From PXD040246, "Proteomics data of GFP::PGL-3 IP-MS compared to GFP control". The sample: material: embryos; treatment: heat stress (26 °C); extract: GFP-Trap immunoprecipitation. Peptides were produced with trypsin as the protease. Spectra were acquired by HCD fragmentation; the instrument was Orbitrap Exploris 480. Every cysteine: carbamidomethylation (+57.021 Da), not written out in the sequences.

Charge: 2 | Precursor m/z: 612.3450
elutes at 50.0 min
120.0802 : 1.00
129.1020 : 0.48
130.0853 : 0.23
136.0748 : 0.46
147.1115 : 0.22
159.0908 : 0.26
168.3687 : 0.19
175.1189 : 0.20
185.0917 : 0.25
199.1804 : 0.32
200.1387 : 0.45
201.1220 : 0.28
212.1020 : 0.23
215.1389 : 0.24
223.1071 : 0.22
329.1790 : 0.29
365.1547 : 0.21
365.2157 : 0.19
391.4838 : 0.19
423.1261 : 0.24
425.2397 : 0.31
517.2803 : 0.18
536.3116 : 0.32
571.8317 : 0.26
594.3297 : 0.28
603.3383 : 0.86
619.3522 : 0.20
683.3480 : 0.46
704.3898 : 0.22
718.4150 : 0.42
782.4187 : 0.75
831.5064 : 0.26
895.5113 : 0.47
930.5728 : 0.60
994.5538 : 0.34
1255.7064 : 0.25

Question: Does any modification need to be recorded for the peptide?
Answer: Yes, namely oxidation on M6.

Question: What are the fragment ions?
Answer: y(1)+ +R 175.1189; y(4)+ +FLT 536.3116; y(5)+ +M(+15.99) 683.3480; y(6)+ +V 782.4187; y(7)+ +I 895.5113; y(8)+ +V 994.5538; b(3)+ +QTV 329.1790; y(5)-CH4SO+ 619.3522; y(6)-CH4SO+ 718.4150; y(7)-CH4SO+ 831.5064; y(8)-CH4SO+ 930.5728; b(2)-H2O+ 212.1020; b(4)-NH3+ 425.2397; precursor-H2O++ 603.3383; F immonium 120.0802

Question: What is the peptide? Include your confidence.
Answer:
1. QTVIVM(+15.99)FLTR (secure)

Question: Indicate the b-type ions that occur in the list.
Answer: b3.

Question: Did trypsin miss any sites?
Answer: Zero.